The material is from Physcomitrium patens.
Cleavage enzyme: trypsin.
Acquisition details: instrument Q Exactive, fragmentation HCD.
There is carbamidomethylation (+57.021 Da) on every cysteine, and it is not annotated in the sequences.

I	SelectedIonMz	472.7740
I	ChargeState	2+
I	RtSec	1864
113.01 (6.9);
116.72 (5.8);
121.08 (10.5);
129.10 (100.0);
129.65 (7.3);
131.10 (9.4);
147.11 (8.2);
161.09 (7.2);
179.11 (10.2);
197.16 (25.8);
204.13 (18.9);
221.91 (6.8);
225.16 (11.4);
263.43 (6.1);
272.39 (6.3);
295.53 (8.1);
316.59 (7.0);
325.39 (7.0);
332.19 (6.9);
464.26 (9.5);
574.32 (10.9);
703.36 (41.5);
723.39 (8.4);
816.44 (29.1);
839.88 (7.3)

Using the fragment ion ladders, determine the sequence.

With m/z 472.7740 and charge 2+, the precursor has a neutral mass of 943.533 Da.

y ions read from the C-terminal end; the starting point is water plus a proton (19.018):
y1 147.11: +128.09 = K
y2 204.13: +57.02 = G
y3 332.19: +128.06 = Q
y5 574.32: +242.13 = a gap that fits E + L/I, or K + N (order open)
y6 703.36: +129.04 = E
y7 816.44: +113.08 = L/I
From the final y ion to the whole peptide (MH+): 128.10 = K

The steps fix KLE<gap 242.13>QGK, where a mass stands for residues that they leave open. L stands for leucine or isoleucine, which have the same mass.

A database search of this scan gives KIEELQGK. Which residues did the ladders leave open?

The gap of 242.13 is EL, calculated 242.127.
Calculated mass 943.534 Da; observed 943.533 Da.

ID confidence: confident, 99%
Annotated peaks: 147.11 y1, 204.13 y2, 332.19 y3, 574.32 y5, 703.36 y6, 816.44 y7, 129.10 y1-H2O, 225.16 b2-NH3, 464.26 parent-NH3²⁺